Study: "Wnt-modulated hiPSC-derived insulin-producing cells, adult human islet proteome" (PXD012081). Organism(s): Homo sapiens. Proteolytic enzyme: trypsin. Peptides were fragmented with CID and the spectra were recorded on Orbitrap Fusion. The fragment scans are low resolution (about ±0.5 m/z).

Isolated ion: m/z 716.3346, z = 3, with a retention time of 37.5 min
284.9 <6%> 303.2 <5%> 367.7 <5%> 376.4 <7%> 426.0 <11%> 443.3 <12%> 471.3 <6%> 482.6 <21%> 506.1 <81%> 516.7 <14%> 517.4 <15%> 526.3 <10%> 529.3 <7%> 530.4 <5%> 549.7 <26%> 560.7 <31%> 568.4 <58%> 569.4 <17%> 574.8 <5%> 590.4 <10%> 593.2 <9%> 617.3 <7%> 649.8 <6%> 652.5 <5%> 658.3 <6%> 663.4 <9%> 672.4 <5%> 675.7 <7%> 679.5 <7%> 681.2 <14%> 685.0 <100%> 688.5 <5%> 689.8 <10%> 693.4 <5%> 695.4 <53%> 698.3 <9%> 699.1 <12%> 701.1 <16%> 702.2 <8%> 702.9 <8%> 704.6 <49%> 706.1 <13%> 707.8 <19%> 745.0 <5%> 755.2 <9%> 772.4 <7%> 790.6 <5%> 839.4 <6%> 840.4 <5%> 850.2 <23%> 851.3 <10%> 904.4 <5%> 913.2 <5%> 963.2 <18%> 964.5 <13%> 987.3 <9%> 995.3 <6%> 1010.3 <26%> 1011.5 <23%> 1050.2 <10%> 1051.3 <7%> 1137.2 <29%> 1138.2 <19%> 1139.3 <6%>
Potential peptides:
1. (tmt)-EAC(cam)MEISSPGC(cam)QPPAQR, 99%
Modifications: a TMT 6/10/11-plex tag on the N-terminus, carbamidomethylation on C3 and carbamidomethylation on C11
Elemental formula: C84[13C]4H144N25[15N]O30S3
Monoisotopic mass: 2145.9808 Da
Precursor mass error: +0.5 ppm
Explained intensity: 39%
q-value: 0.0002
Observed mass: 2145.982 Da
Order not fixed by the main ion series: E1-E5, G10-Q12, P13-Q16
Marked peaks:
568.4	y5
913.2	y8
1010.3	y9
506.1	y9++
549.7	y10++
593.2	y11++
850.2	b5
963.2	b6
1050.2	b7
1137.2	b8
987.3	b16++
560.7	b8-H2O++ or b8-NH3++
569.4	y5 iso1
851.3	b5 iso1
1051.3	b7 iso1
1138.2	b8 iso1